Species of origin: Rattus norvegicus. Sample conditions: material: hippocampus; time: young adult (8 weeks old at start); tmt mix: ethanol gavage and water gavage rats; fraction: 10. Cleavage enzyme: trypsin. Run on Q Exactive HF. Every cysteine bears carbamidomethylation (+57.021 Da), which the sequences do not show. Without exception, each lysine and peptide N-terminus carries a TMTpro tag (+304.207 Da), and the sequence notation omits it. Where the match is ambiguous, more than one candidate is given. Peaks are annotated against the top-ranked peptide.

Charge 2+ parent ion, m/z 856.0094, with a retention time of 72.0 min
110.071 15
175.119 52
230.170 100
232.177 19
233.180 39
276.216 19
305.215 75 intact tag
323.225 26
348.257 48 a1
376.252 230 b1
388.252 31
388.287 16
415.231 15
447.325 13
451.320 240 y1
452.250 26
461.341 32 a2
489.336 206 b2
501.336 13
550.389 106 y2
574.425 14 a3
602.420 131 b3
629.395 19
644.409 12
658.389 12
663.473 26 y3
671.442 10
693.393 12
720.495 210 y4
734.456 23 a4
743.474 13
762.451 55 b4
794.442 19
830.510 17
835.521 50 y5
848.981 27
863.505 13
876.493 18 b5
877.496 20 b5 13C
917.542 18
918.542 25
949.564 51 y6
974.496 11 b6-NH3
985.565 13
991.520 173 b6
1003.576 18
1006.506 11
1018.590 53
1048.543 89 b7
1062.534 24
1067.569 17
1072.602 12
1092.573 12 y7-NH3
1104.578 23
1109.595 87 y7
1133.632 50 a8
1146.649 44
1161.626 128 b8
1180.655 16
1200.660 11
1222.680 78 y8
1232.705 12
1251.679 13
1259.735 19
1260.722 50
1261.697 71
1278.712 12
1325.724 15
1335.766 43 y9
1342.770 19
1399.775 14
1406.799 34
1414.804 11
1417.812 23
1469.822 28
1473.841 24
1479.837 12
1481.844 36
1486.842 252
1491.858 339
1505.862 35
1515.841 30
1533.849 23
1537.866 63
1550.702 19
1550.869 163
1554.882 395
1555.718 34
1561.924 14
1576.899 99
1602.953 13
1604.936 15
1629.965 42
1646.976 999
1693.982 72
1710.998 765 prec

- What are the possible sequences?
  AILCNDGLVK [confident]
Apparently also in the isolation window: M(ox)LQTSSVLVSGLR (2+, m/z 855.99): y1 175.119, y6 644.409, b3 693.393, y7 743.474, b4 794.442, y8 830.510, y9 917.542, y10 1018.590, b7 1067.569, y11 1146.649, b8 1180.655, y12 1259.735